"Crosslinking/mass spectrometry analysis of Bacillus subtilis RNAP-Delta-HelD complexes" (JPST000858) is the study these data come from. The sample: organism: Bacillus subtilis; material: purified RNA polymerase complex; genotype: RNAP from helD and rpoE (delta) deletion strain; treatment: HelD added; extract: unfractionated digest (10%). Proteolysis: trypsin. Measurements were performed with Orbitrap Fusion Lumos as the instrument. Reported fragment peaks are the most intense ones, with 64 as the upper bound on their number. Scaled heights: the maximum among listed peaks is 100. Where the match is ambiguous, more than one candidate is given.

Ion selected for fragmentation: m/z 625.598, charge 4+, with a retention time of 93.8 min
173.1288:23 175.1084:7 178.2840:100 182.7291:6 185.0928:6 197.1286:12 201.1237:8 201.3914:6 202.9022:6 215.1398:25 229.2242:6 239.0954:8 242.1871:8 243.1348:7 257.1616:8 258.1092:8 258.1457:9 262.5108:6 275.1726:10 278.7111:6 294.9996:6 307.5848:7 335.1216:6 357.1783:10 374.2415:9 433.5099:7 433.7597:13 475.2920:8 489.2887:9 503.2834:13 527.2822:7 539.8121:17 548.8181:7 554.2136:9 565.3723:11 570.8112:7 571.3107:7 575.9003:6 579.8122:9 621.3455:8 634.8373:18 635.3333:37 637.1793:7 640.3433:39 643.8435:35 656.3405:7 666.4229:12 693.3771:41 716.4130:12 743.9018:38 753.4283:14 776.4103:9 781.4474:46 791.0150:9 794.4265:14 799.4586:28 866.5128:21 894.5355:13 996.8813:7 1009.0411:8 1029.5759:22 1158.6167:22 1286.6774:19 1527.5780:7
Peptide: ELLKVTDITTVQEYLLHEVQK (50%); else ELLKVTDLTTVQEYLLHEVQK (50%)
Neutral mass: 2498.363 Da
Matched peaks under the best match: 173.1288 int. VT-CO | 201.1237 int. VT | 215.1398 a2 | 242.1871 int. LK | 243.1348 b2 | 257.1616 y2-H2O | 258.1092 int. QE | 258.1457 y2-NH3 | 275.1726 y2 | 357.1783 int. VQE | 374.2415 y3 | 433.7597 y7^2 | 503.2834 y4 | 548.8181 b10-H2O^2 | 565.3723 b5-H2O | 570.8112 y9-H2O^2 | 571.3107 y9-H2O^2 13C | 579.8122 y9^2 | 621.3455 precursor-NH3^4 | 634.8373 y10-H2O^2 | 635.3333 y10-NH3^2 | 640.3433 y5 | 643.8435 y10^2 | 666.4229 b6-H2O | 693.3771 y11^2 | 743.9018 y12^2 | 753.4283 y6 | 781.4474 b7-H2O | 794.4265 y13^2 | 799.4586 b7 | 866.5128 y7 | 894.5355 b8-H2O | 1029.5759 y8 | 1158.6167 y9 | 1286.6774 y10